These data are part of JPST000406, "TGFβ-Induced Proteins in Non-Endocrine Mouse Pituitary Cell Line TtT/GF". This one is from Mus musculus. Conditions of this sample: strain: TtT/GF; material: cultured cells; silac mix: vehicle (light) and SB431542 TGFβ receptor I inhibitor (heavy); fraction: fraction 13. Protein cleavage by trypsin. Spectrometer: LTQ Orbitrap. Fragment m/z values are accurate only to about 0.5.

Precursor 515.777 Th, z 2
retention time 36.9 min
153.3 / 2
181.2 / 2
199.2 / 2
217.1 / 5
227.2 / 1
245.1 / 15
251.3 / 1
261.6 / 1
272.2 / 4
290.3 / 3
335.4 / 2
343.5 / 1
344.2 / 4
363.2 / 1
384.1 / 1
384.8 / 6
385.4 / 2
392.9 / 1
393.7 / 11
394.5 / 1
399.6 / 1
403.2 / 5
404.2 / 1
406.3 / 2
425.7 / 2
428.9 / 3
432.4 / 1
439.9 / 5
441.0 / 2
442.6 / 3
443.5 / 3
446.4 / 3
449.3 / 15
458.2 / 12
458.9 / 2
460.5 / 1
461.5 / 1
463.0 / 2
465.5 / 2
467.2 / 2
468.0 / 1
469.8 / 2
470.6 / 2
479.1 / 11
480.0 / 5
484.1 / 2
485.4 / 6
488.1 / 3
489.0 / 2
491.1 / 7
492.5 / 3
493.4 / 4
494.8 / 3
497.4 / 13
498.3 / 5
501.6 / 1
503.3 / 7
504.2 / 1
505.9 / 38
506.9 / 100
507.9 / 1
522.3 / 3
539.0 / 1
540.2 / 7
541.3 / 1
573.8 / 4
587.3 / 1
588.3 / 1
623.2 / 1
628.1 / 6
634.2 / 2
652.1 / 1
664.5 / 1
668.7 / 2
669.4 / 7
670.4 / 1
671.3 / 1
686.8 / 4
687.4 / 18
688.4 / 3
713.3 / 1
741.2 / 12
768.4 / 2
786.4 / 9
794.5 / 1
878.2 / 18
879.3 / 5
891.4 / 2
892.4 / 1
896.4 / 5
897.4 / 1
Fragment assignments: 506.9 is precursor-H2O++; 878.2 is b7; 687.4 is y5; 449.3 is y7-H2O++; 245.1 is b2; 458.2 is y7++; 741.2 is b6; 393.7 is y6++; 786.4 is y6; 540.2 is y4; 491.1 is b4; 628.1 is b5; 217.1 is a2; 879.3 is b7 M+1; 403.2 is y3; 290.3 is y2; 688.4 is y5 M+1; 768.4 is y6-H2O; 541.3 is y4 M+1; 404.2 is y3 M+1
Best candidate: DEVFHIHK(+6.02) [0.99]
Modified residues: a heavy SILAC label on K8
Molecular formula: C41[13C]6H69N13O13
Calculated monoisotopic mass: 1029.5339 Da
Backbone bonds with an ion: 7 of 7
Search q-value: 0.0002
From protein: Nck-associated protein 1 (Nckap1, P28660)
Location: 298-305
Organism: Mus musculus
Order not shown by the fragments: none